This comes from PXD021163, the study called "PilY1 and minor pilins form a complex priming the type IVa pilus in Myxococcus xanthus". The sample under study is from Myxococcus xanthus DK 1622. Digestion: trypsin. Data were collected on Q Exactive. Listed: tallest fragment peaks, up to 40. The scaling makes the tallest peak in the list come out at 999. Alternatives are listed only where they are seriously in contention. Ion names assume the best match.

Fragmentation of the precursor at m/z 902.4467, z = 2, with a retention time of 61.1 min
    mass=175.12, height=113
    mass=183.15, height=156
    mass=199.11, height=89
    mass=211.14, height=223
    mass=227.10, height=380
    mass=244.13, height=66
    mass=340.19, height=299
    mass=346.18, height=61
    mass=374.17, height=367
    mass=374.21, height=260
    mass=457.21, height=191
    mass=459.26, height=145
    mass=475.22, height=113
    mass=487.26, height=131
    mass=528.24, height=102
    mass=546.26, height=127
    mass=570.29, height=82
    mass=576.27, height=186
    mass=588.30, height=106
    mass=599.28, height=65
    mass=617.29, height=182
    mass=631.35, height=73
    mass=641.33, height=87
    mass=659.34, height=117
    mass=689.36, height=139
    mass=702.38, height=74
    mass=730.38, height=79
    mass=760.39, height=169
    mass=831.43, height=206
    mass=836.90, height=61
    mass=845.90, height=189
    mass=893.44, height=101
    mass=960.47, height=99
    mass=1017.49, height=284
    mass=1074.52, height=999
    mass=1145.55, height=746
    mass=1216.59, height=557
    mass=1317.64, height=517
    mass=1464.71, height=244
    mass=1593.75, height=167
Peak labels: y1 +R 175.12, y3 +AQ 374.21, y5 +SD 576.27, y6 +L 689.36, y7 +A 760.39, y8 +A 831.43, y9 +E 960.47, y10 +G 1017.49, y11 +G 1074.52, y12 +A 1145.55, y13 +A 1216.59, y14 +T 1317.64, y15 +F 1464.71, y16 +E 1593.75, y17++ +P 845.90, b2 +LP 211.14, b3 +E 340.19, b4 +F 487.26, b5 +T 588.30, b6 +A 659.34, b7 +A 730.38, y17-H2O++ 836.90, b5-H2O 570.29, b6-H2O 641.33, a2 183.15, a4 459.26, a6 631.35, a7 702.38, p-H2O++ 893.44, int(PE-CO) 199.11, int(PE) 227.10, int(TAA) 244.13, int(PEF) 374.17, int(PEFT) 475.22, int(PEFTA) 546.26, int(PEFTAA) 617.29
Proposed peptide: LPEFTAAGGEAALSDAQR (0.99)
PTMs: none
Elemental formula: C77H122N22O28
Precursor mass error: -0.6 ppm
Backbone bonds with an ion: 15 of 17
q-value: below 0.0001
Protein: 4-alpha-glucanotransferase (malQ, Q1CYD7)
Position in protein: 80-97
Measured neutral mass: 1802.879 Da
Residues the ladder does not order: S14-D15, A16-Q17